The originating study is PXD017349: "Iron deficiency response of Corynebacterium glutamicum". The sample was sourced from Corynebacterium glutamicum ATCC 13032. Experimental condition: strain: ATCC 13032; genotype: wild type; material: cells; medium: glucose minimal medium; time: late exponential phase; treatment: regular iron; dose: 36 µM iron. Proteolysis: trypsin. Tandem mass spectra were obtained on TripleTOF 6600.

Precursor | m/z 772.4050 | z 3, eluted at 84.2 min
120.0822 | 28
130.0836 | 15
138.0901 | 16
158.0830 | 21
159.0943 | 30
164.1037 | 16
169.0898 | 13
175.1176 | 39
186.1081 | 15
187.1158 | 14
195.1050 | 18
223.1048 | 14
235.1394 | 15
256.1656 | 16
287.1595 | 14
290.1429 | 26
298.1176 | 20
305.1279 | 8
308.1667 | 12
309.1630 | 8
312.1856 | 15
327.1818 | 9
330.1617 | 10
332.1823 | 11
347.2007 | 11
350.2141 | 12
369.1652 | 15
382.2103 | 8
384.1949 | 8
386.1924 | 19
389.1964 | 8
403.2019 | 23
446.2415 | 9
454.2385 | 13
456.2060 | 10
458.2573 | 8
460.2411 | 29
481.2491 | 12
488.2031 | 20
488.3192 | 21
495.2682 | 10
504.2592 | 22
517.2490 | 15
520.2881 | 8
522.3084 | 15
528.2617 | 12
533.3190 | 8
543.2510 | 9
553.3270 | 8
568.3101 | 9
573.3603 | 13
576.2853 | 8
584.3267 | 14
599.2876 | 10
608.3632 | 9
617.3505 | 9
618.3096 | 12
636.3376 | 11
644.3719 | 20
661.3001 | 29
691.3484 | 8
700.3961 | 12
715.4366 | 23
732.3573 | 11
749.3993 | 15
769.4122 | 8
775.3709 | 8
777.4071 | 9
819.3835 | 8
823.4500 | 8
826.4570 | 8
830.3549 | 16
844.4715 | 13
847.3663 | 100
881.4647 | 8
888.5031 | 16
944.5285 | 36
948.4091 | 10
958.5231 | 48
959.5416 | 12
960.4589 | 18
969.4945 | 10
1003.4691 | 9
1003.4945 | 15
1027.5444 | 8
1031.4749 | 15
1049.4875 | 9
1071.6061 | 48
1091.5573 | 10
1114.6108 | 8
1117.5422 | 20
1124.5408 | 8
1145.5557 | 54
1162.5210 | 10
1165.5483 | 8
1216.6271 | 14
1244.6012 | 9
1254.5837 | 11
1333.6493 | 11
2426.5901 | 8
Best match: RTAGMSGADLANVLNEAALLTAR, secure
Calculated monoisotopic mass: 2314.2063 Da; Precursor mass error: -5.7 ppm; Cleavages seen: 14 of 22; Protein: ATP-dependent zinc metalloprotease FtsH (ftsH, Q6M2F0); Taxon: Corynebacterium glutamicum; Residues whose order the peaks leave open: R1-M5, S6-G7, T21-A22
Identified fragments: 175.1176 is y1, 256.1656 is int. AAL, 347.2007 is y3, 517.2490 is b5, 573.3603 is y5, 661.3001 is b7, 715.4366 is y7, 732.3573 is b8, 826.4570 is y8-18, 830.3549 is b9-17, 844.4715 is y8, 847.3663 is b9, 958.5231 is y9, 960.4589 is b10, 1003.4945 is a11, 1031.4749 is b11, 1071.6061 is y10, 1145.5557 is b12, 1244.6012 is b13